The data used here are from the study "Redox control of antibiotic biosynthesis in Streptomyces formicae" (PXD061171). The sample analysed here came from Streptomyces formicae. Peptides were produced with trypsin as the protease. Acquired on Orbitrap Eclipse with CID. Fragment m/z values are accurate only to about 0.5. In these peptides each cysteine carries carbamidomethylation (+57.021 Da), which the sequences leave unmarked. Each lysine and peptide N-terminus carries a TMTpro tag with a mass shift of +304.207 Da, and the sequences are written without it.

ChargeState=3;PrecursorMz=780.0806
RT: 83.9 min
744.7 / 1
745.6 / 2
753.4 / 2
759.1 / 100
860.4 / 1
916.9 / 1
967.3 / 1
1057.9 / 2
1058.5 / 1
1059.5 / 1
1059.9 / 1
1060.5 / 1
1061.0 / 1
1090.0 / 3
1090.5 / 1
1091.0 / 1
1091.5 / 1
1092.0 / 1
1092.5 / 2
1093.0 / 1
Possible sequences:
#1 TPFREEVWQQLIQGM(ox)R, uncertain
Peak annotations: -